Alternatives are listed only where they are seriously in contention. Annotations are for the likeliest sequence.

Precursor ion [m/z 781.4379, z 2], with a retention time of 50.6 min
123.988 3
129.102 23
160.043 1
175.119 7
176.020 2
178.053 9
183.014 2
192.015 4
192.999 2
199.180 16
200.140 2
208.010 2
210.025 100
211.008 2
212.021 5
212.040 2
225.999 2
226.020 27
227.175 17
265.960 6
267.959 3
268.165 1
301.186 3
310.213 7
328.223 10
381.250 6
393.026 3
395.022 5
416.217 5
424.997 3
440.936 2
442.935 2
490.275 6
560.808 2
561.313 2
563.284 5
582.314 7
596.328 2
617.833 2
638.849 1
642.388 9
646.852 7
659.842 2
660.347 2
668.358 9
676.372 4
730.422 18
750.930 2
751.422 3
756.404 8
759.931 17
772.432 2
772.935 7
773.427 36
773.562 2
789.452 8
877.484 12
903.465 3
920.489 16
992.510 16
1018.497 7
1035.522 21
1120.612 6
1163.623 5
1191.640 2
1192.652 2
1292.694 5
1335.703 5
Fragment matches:
175.119	y_1
490.275	y_4
676.372	y_6
773.427	y_7
920.489	y_8
1035.522	y_9
1163.623	y_10
582.314	y_10++
617.833	y_11++
1335.703	y_12
668.358	y_12++
227.175	b_2
328.223	b_3
642.388	b_6
789.452	b_7
756.404	y_7-NH3
903.465	y_8-NH3
1018.497	y_9-NH3
659.842	y_12-NH3++
310.213	b_3-H2O
381.250	b_4-H2O
199.180	a_2
772.432	precursor-H2O++
772.935	precursor-NH3++
200.140	internal AK
301.186	internal TAK
416.217	internal TAKD
660.347	y_12-NH3++ iso1
Candidate: ILTAKDFPSVGSK[+43.0058]R 45%; or LLTAKDFPSVGSK[+43.0058]R 45%
These differ only by I and L, which have the same mass.
Neutral mass: 1560.861 Da

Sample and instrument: The sample analysed here came from Arabidopsis thaliana. Protein cleavage by trypsin. The mass spectrometer was Q Exactive Plus.